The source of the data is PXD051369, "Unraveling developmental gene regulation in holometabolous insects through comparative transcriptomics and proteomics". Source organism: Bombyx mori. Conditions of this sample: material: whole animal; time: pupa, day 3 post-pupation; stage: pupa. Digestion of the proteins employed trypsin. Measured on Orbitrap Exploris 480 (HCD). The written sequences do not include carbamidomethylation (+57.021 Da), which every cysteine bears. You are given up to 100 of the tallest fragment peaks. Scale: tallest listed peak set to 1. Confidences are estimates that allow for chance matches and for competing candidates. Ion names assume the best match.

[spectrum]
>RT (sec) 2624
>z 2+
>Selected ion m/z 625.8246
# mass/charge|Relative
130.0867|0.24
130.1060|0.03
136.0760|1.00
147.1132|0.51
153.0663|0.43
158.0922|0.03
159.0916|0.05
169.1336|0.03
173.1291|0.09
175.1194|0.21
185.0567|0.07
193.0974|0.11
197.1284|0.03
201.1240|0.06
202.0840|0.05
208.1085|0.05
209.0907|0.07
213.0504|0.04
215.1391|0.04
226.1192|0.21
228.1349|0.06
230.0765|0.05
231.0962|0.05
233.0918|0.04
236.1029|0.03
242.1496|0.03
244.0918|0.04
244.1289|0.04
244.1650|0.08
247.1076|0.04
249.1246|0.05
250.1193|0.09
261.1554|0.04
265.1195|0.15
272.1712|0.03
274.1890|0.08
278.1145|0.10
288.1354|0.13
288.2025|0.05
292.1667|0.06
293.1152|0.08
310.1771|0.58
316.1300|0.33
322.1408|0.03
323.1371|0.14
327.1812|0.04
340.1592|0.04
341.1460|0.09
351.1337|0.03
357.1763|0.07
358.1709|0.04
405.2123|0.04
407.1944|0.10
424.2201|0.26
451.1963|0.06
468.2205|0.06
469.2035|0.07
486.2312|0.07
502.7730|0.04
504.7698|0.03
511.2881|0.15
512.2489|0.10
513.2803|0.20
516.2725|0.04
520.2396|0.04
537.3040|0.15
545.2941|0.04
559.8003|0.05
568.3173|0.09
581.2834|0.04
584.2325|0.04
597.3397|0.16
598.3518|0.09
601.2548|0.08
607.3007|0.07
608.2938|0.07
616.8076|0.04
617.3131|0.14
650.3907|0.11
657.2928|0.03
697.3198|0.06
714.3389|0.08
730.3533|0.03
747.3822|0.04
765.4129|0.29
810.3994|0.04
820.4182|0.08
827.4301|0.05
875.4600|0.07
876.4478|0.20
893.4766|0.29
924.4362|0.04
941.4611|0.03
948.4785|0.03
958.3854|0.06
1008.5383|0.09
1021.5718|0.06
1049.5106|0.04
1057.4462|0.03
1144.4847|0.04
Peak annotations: 147.1132: y1; 310.1771: y2; 424.2201: y3; 537.3040: y4; 650.3907: y5; 765.4129: y6; 893.4766: y7; 1021.5718: y8; 511.2881: y8(2+); 568.3173: y9(2+); 230.0765: b2; 358.1709: b3; 486.2312: b4; 601.2548: b5; 714.3389: b6; 827.4301: b7; 941.4611: b8; 130.0867: y1-NH3; 292.1667: y2-H2O; 407.1944: y3-NH3; 875.4600: y7-H2O; 876.4478: y7-NH3; 502.7730: y8-NH3(2+); 559.8003: y9-NH3(2+); 213.0504: b2-NH3; 340.1592: b3-H2O; 341.1460: b3-NH3; 468.2205: b4-H2O; 469.2035: b4-NH3; 584.2325: b5-NH3; 697.3198: b6-NH3; 810.3994: b7-NH3; 405.2123: b7-H2O(2+); 924.4362: b8-NH3; 202.0840: a2; 616.8076: precursor-H2O(2+); 617.3131: precursor-NH3(2+); 228.1349: internal IN; 244.0918: internal QD; 250.1193: internal NY-CO; 278.1145: internal NY; 357.1763: internal QDI; 136.0760: Y immonium
Candidate sequences: {"DNKQDIINYK": "very strong"}
Mods: none; Elemental formula: C54H87N15O19; Cleavages seen: 9 of 9; Organism: Bombyx mori; Residues the ladder does not order: none